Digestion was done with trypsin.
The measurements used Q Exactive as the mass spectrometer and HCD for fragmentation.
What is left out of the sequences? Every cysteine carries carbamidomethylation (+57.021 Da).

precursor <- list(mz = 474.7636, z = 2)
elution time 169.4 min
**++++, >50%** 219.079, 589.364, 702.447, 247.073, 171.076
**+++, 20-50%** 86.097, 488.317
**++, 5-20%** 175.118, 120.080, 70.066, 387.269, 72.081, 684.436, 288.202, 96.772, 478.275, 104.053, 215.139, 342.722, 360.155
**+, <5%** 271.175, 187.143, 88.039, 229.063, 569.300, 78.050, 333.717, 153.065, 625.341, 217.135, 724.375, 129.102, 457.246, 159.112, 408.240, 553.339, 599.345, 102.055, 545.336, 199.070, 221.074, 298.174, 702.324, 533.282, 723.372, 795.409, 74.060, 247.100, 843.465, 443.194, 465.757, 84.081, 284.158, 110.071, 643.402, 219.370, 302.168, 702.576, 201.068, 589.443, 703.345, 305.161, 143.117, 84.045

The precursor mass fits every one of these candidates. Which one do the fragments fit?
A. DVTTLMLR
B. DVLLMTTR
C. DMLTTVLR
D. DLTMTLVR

It's C: DMLTTVLR.

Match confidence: 99%
Peak assignments: 72.081 is imm. V; 74.060 is imm. T; 86.097 is imm. L/I; 88.039 is a1+; 104.053 is imm. M; 175.118 is y1+; 187.143 is int LT-CO; 215.139 is int LT; 219.079 is a2+; 229.063 is b2-H2O+; 247.073 is b2+; 271.175 is y2-NH3+; 284.158 is int TTV-H2O; 288.202 is y2+; 302.168 is int TTV; 342.722 is y6-H2O++; 360.155 is b3+; 387.269 is y3+; 408.240 is y7-H2O++; 443.194 is b4-H2O+; 465.757 is precursor-H2O++; 488.317 is y4+; 589.364 is y5+; 684.436 is y6-H2O+; 702.447 is y6+